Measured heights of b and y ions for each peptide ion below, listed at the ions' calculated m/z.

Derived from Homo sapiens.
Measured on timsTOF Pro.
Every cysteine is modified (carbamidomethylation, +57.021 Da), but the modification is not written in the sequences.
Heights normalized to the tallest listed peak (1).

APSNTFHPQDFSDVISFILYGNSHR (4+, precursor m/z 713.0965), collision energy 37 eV
367.172;0.471 <y6²⁺>
423.714;0.613 <y7²⁺>
553.791;0.422 <y9²⁺>
570.274;0.304 <y5>
597.307;0.721 <y10²⁺>
653.849;0.427 <y11²⁺>
722.810;0.476 <b13²⁺>
733.338;1.000 <y6>
755.347;0.309 <b7>
846.422;0.529 <y7>
959.506;0.309 <y8>
1095.485;0.392 <b10>
1106.574;0.343 <y9>
1193.606;0.250 <y10>
1543.681;0.191 <b14>

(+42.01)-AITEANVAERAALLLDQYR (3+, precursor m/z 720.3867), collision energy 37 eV
328.187;0.727 <b3>
457.229;0.766 <b4>
466.241;0.891 <y3>
496.282;0.516 <y8²⁺>
709.891;0.406 <y12²⁺>
733.404;0.070 <b14²⁺>
807.436;1.000 <y6>
816.447;0.516 <y14²⁺>
851.965;0.508 <y15²⁺>
967.010;0.867 <y17²⁺>
1168.596;0.664 <b11>
1418.775;0.383 <y12>

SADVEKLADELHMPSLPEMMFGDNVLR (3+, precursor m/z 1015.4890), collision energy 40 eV
502.214;0.447 <b5>
630.309;0.536 <b6>
654.807;0.944 <y11²⁺>
654.825;1.000 <b12²⁺>
720.345;0.318 <b13²⁺>
743.393;0.201 <b7>
803.392;0.374 <y14²⁺>
814.430;0.391 <b8>
820.431;0.050 <y7>
868.912;0.352 <y15²⁺>
868.930;0.525 <b16²⁺>
929.457;0.385 <b9>
981.977;0.531 <b18²⁺>
1058.500;0.592 <b10>
1082.512;0.212 <y9>
1435.674;0.458 <b26²⁺>

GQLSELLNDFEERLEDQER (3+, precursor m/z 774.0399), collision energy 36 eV
299.171;0.454 <b3>
432.220;0.337 <y3>
547.247;0.380 <y4>
675.818;0.589 <y10²⁺>
676.290;0.485 <y5>
733.331;0.681 <y11²⁺>
790.353;1.000 <y12²⁺>
846.895;0.767 <y13²⁺>
903.437;0.294 <y14²⁺>
945.475;0.442 <y7>
967.958;0.429 <y15²⁺>
1011.474;0.792 <y16²⁺>
1068.016;0.785 <y17²⁺>
1073.500;0.638 <b18²⁺>
1375.638;0.055 <b12>

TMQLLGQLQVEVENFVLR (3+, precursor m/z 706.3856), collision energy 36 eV
474.238;0.605 <b4>
587.322;0.605 <b5>
644.344;0.136 <b6>
648.383;1.000 <y5>
772.402;0.926 <b7>
777.425;0.963 <y6>
876.494;0.802 <y7>
879.001;0.914 <y15²⁺>
1005.536;0.617 <y8>
1104.605;0.963 <y9>
1232.663;0.802 <y10>

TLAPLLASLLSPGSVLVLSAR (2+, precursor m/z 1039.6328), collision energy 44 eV
246.156;0.628 <y2>
383.229;0.178 <b4>
446.272;0.713 <y4>
496.313;0.868 <b5>
609.397;1.000 <b6>
658.425;0.388 <y6>
680.434;0.442 <b7>
767.466;0.380 <b8>
880.550;0.357 <b9>
901.547;0.372 <y9>
993.634;0.651 <b10>
998.599;0.496 <y10>
1080.666;0.674 <b11>
1085.631;0.364 <y11>
1198.715;0.628 <y12>
1311.799;0.442 <y13>
1398.832;0.295 <y14>
1469.869;0.264 <y15>

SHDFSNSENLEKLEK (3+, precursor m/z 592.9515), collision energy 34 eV
225.098;0.556 <b2>
340.125;0.752 <b3>
389.239;1.000 <y3>
487.194;0.820 <b4>
517.334;0.564 <y4>
574.226;0.581 <b5>
646.377;0.675 <y5>
688.269;0.675 <b6>
759.461;0.761 <y6>
873.504;0.291 <y7>
1002.547;0.863 <y8>
1089.579;0.444 <y9>

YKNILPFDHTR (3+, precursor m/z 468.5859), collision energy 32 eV
276.167;0.388 <y2>
292.166;0.371 <b2>
338.164;0.051 <y5²⁺>
386.690;0.702 <y6²⁺>
406.208;0.629 <b3>
413.226;0.579 <y3>
528.253;0.517 <y4>
675.321;0.483 <y5>
729.429;0.146 <b6>
772.374;1.000 <y6>
885.458;0.214 <y7>
998.542;0.214 <y8>

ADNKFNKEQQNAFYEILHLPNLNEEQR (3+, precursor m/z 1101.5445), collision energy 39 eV
303.178;0.357 <y2>
432.220;0.158 <y3>
500.246;0.500 <y8²⁺>
561.263;0.275 <y4>
675.306;0.541 <y5>
738.402;0.209 <y12²⁺>
788.390;0.153 <y6>
902.433;0.291 <y7>
999.485;1.000 <y8>
1152.574;0.439 <b19²⁺>
1388.655;0.235 <b12>
1535.724;0.337 <b13>

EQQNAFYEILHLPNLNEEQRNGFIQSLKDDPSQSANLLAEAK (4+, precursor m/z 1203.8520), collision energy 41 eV
386.167;0.441 <b3>
571.247;0.709 <b5>
614.830;0.591 <y12²⁺>
718.315;0.774 <b6>
829.478;0.817 <y8>
916.510;1.000 <y9>
1228.653;0.688 <y12>
1343.680;0.893 <y13>
1458.707;0.946 <y14>

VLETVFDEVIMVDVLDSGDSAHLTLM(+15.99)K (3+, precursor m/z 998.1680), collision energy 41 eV
443.250;1.000 <b4>
508.280;0.274 <y4>
542.318;0.393 <b5>
689.387;0.326 <b6>
804.414;0.474 <b7>
858.927;0.830 <y16²⁺>
933.456;0.341 <b8>
980.990;0.607 <y18²⁺>
1032.525;0.607 <b9>
1088.541;0.578 <y10>
1152.558;0.674 <y21²⁺>
1175.573;0.437 <y11>
1226.093;0.570 <y22²⁺>
1275.627;0.674 <y23²⁺>
1276.649;0.548 <b11>
1326.151;0.563 <y24²⁺>